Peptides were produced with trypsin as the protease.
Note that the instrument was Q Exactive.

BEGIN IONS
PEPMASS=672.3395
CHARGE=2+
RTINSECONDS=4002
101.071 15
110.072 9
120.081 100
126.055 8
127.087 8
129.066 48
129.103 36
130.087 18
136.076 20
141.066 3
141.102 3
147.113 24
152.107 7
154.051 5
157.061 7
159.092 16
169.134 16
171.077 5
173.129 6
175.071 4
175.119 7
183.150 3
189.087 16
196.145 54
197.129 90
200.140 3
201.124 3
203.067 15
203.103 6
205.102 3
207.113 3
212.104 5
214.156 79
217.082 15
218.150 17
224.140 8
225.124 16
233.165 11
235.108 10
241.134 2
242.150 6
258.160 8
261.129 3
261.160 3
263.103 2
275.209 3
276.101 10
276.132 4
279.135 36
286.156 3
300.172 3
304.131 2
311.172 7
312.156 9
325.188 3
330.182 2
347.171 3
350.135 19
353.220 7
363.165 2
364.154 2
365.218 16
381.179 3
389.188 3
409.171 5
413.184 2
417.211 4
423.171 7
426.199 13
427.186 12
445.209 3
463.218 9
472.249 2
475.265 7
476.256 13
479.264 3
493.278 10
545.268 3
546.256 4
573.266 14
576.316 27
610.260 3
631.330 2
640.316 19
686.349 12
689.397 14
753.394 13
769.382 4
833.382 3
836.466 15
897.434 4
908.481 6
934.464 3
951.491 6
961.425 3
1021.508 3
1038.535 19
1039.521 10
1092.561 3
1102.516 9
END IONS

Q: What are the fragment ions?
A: 147.113 (y1); 218.150 (y2); 365.218 (y3); 493.278 (y4); 640.316 (y5); 753.394 (y6); 1102.516 (y9); 242.150 (b2); 129.103 (y1-H2O); 130.087 (y1-NH3); 200.140 (y2-H2O); 201.124 (y2-NH3); 475.265 (y4-H2O); 476.256 (y4-NH3); 576.316 (y5-CH4SO); 689.397 (y6-CH4SO); 836.466 (y7-CH4SO); 951.491 (y8-CH4SO); 224.140 (b2-H2O); 225.124 (b2-NH3); 311.172 (b3-H2O); 312.156 (b3-NH3); 426.199 (b4-H2O); 427.186 (b4-NH3); 573.266 (b5-H2O); 686.349 (b6-H2O); 833.382 (b7-H2O); 101.071 (a1); 214.156 (a2); 347.171 (int QFA); 350.135 (int SDF); 389.188 (int LM(+15.99)Q); 423.171 (int M(+15.99)QF); 463.218 (int ISDF); 120.081 (imm F)

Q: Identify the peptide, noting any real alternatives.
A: QISDFLM(+15.99)QFAK
Match probability: 99%